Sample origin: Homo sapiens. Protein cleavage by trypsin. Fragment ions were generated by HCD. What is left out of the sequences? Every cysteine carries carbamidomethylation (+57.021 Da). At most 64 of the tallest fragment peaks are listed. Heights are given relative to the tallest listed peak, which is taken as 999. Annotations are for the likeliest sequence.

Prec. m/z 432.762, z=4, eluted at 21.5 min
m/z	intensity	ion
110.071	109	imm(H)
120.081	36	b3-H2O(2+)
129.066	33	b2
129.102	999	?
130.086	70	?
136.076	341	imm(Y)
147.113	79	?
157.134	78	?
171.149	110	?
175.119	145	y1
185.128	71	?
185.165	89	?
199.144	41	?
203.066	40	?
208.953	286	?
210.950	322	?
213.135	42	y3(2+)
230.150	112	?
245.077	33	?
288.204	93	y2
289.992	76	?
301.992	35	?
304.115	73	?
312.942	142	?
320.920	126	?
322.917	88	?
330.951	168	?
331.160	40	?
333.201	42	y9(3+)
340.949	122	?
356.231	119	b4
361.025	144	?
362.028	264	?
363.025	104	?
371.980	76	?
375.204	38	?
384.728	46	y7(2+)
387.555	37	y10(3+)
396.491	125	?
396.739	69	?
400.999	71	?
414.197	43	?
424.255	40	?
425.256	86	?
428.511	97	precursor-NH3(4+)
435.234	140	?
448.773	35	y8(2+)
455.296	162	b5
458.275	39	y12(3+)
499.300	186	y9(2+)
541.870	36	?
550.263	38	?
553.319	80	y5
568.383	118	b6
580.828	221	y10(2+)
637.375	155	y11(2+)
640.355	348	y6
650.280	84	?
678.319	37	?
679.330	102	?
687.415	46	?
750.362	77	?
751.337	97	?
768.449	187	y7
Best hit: GAKVVLYTKKSGAHLR
Assignment confidence: confident, 99%
Mods: none | Molecular formula: C78H134N24O20 | Monoisotopic mass: 1727.0206 Da | Matched intensity: 35% | Bond coverage: 12 of 15 | From protein: Cartilage acidic protein 1 (CRTAC1, Q9NQ79)